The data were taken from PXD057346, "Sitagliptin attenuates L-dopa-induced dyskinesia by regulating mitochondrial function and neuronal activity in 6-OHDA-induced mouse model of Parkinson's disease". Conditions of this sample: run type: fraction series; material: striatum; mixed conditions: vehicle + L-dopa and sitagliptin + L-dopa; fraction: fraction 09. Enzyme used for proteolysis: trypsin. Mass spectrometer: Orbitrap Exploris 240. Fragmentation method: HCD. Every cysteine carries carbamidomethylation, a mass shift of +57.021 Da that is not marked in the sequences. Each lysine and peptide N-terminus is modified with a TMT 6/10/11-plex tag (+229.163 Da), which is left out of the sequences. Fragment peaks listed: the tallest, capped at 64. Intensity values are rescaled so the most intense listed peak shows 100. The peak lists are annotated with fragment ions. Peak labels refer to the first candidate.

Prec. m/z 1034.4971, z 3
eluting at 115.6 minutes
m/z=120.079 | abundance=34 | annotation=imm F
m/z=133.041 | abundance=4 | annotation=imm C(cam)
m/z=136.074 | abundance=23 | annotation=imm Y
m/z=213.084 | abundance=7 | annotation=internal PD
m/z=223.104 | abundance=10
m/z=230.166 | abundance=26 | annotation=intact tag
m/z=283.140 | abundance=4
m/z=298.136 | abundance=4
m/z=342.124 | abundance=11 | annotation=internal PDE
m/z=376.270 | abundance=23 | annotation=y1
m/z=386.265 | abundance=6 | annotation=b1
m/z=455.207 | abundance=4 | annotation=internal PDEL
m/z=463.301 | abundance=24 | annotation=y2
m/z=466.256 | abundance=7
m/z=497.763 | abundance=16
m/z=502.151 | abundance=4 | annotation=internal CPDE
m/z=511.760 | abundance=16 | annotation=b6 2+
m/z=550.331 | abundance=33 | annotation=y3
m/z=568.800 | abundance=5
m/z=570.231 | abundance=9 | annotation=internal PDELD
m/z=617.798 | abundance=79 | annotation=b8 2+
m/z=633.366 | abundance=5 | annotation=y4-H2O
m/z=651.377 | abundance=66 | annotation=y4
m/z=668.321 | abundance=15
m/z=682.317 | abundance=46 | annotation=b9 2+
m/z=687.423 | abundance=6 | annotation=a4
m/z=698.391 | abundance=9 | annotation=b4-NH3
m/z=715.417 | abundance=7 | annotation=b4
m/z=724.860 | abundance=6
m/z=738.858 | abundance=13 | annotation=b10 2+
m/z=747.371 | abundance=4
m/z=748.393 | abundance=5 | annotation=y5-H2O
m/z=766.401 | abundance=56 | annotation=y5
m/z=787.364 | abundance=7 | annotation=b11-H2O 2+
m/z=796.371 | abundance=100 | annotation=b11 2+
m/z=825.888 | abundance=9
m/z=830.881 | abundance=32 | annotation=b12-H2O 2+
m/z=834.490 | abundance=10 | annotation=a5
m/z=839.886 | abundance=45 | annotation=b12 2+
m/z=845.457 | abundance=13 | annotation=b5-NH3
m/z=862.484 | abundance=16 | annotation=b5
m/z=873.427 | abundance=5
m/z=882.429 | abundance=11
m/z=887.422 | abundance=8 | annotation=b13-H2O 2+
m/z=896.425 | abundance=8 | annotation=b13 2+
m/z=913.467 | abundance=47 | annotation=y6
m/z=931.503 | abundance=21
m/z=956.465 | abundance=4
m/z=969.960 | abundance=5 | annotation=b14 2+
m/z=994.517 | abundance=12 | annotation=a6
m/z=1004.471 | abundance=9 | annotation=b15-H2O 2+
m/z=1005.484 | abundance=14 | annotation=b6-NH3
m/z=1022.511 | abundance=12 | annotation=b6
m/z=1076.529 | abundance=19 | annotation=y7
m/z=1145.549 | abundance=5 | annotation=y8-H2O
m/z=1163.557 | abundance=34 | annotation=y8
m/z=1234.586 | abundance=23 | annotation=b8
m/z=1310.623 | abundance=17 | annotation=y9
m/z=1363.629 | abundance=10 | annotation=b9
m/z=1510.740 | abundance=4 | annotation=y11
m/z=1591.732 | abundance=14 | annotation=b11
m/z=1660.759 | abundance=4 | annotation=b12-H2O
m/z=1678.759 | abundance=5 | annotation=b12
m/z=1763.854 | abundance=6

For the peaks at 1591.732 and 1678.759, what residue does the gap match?
Delta = 87.027; match: serine (S) (residue mass 87.032).

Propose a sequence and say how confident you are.
RESLFCPDELDSLFSYFDTSSK (0.99)

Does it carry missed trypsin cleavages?
The sequence shows 1: after R1.